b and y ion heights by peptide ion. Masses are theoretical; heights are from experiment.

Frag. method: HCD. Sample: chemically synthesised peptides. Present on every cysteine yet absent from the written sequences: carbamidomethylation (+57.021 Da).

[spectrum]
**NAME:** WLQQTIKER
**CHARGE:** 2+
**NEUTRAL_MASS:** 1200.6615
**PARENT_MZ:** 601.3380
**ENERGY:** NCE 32
Mass INTENSITY Ion
175.119 165 y1
300.171 241 b2
304.162 92 y2
323.698 10 y5^2
387.727 17 y6^2
428.229 97 b3
432.257 171 y3
451.756 186 y7^2
508.298 329 y8^2
514.282 20 b8^2
545.341 132 y4
556.288 20 b4
646.388 328 y5
657.336 14 b5
770.420 6 b6
774.447 531 y6
902.505 999 y7
1015.589 205 y8

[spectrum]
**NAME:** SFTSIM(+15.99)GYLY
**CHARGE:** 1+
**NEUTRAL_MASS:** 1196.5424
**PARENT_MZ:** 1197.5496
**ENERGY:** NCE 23
Mass INTENSITY Ion
336.155 13 b3
423.187 22 b4
458.229 10 y3
515.250 10 y4
536.271 67 b5
662.285 538 y5
683.307 244 b6
740.328 144 b7
775.370 147 y6
862.401 137 y7
903.392 908 b8
963.449 152 y8
1016.476 999 b9
1110.518 10 y9

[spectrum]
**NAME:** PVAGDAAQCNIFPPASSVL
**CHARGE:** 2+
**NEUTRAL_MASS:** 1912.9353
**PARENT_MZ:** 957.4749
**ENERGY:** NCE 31
Mass INTENSITY Ion
132.102 5 y1
197.128 25 b2
231.170 34 y2
268.166 14 b3
325.187 32 b4
440.214 97 b5
573.324 64 y6
582.288 51 b7
670.377 999 y7
710.347 66 b8
817.445 84 y8
870.377 29 b9
984.420 69 b10
1097.504 180 b11
1244.573 259 b12
1341.626 7 b13

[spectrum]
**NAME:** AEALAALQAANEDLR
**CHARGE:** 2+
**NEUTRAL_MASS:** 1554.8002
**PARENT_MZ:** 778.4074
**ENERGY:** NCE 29
Mass INTENSITY Ion
175.119 78 y1
201.087 350 b2
272.124 871 b3
288.203 404 y2
385.208 249 b4
403.230 78 y3
456.245 309 b5
458.728 9 y8^2
515.270 18 y9^2
527.282 380 b6
532.273 57 y4
640.366 130 b7
642.849 8 y12^2
646.315 217 y5
717.353 499 y6
768.425 51 b8
788.390 788 y7
839.462 63 b9
910.499 7 b10
916.448 999 y8
1029.532 805 y9
1100.569 892 y10
1153.585 18 b12
1171.607 717 y11
1284.691 71 y12
1355.728 57 y13

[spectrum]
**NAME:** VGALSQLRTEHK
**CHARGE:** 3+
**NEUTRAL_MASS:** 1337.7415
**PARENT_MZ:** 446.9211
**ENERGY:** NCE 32
Mass INTENSITY Ion
147.113 126 y1
157.097 258 b2
228.134 70 b3
284.172 171 y2
413.214 15 y3
456.257 25 y7^2
499.773 263 y8^2
514.262 24 y4
528.296 6 b10^2
556.309 300 b6
556.315 300 y9^2
591.833 225 y10^2
620.344 999 y11^2
670.363 48 y5
783.447 84 y6
911.506 85 y7
998.538 203 y8
1055.584 19 b10

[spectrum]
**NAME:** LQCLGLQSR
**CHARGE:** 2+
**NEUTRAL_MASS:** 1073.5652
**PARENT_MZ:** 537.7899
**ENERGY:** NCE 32
Mass INTENSITY Ion
175.119 38 y1
242.150 358 b2
252.150 2 y4^2
262.151 63 y2
337.203 10 y6^2
390.210 97 y3
402.181 138 b3
417.219 26 y7^2
481.248 23 y8^2
503.294 67 y4
515.265 3 b4
560.315 515 y5
572.286 12 b5
673.399 293 y6
685.370 2 b6
813.429 2 b7
833.430 999 y7
961.488 31 y8

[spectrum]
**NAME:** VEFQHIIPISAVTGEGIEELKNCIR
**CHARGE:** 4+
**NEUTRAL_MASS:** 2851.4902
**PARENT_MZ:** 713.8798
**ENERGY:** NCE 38
Mass INTENSITY Ion
175.119 285 y1
229.118 260 b2
288.203 69 y2
321.156 88 b5^2
345.689 18 y5^2
376.187 35 b3
377.698 124 b6^2
402.231 40 y6^2
434.240 122 b7^2
448.234 149 y3
466.753 29 y7^2
482.766 249 b8^2
504.245 52 b4
531.274 144 y8^2
539.308 26 b9^2
562.277 507 y4
582.824 31 b10^2
587.816 59 y9^2
616.327 312 y10^2
618.343 19 b11^2
641.304 628 b5
680.848 101 y11^2
690.372 494 y5
709.359 523 y12^2
754.388 847 b6
759.883 672 y13^2
803.456 325 y6
809.417 183 y14^2
844.935 63 y15^2
867.472 999 b7
888.451 205 y16^2
932.498 381 y7
944.993 24 y17^2
993.520 49 y18^2
1061.541 604 y8
1077.609 56 b9
1164.641 26 b10
1174.625 76 y9
1231.646 246 y10
1235.678 55 b11
1360.689 43 y11
1417.710 177 y12
1518.758 113 y13